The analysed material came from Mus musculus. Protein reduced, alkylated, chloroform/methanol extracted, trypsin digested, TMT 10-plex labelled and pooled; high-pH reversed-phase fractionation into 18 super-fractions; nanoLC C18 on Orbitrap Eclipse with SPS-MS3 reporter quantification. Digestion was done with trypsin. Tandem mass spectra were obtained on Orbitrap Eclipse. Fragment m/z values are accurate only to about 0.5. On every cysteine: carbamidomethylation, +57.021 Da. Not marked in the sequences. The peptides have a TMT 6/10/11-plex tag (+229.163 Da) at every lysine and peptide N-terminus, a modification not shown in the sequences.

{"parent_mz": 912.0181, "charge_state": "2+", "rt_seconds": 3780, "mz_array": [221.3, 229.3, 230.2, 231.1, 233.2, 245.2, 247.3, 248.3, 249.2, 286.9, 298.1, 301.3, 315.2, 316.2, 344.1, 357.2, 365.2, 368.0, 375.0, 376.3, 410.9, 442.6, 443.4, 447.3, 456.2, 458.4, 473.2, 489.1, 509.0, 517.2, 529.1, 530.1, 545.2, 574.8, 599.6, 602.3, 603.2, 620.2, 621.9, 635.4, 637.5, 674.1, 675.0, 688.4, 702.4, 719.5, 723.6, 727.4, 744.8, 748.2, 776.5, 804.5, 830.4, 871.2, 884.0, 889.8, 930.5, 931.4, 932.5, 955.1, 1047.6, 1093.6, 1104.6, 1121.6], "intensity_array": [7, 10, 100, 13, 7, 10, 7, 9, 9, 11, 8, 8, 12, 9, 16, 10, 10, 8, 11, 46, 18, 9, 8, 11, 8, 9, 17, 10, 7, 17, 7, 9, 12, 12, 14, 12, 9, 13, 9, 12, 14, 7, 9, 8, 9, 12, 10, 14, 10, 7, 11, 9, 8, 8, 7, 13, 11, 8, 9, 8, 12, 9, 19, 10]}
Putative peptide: NEFVGLWLGMAK
Match probability: 99%
Elemental formula: C80[13C]8H137N17[15N]2O20S | Theoretical neutral mass: 1822.0217 Da | Precursor mass error: -0.0 ppm | Explained intensity: 25% | Cleavages seen: 8 of 11 | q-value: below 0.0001 | Protein: Long-chain fatty acid transport protein 4 (Slc27a4, Q91VE0) | Location: 137-148 | Order taken from the database: L6-L8, G9-M10
Labelled peaks:
376.3	y1
1104.6	y8
473.2	b2
344.1	b1
620.2	b3
635.4	y4
1047.6	y7
602.3	b3-H2O
719.5	b4
447.3	y2
776.5	b5
702.4	b4-NH3
456.2	b2-NH3